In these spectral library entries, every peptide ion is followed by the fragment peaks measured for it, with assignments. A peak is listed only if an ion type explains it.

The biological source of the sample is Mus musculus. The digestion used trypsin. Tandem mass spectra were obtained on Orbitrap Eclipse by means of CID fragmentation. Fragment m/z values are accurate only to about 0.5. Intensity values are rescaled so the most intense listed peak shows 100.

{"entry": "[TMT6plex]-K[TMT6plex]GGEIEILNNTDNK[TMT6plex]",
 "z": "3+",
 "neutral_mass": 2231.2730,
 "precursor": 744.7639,
 "mz": [376.39, 416.02, 472.23, 490.26, 491.31, 536.98, 593.58, 605.37, 649.87, 689.49, 706.56, 764.10, 814.49, 820.33, 821.43, 872.35, 934.51, 935.69, 1072.53],
 "ab": [25, 29, 12, 45, 11, 89, 100, 18, 68, 9, 61, 28, 21, 18, 11, 66, 43, 8, 8],
 "annotation": ["y1", "b4 2+", "b5 2+ or y2-H2O", "y2", "y2 13C", "b6 2+", "b7 2+", "y3", "b8 2+", "y4-NH3", "y4", "b10 2+", "b11 2+ or y13-H2O 2+", "y5", "y5 13C", "b12 2+", "y6", "y6 13C", "b6"]}
Match confidence: 99%

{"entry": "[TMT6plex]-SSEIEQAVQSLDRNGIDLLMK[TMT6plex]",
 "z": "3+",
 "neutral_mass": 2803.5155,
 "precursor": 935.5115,
 "mz": [376.26, 507.32, 533.29, 644.92, 733.45, 734.48, 775.36, 837.41, 848.44, 849.48, 857.46, 979.49, 1036.81, 1149.70, 1201.21, 1288.66, 1516.67, 1517.71],
 "ab": [29, 18, 15, 33, 76, 41, 14, 25, 17, 11, 10, 11, 100, 13, 16, 24, 17, 19],
 "annotation": ["y1", "y2", "b3", "b10 2+", "y4", "y4 13C", "b5", "b13 2+", "y5", "y5 13C", "y13-H2O 2+", "b16 2+", "b17 2+", "b19 2+", "y19 2+", "b10 or y9", "b12", "b12 13C"]}
Match confidence: 99%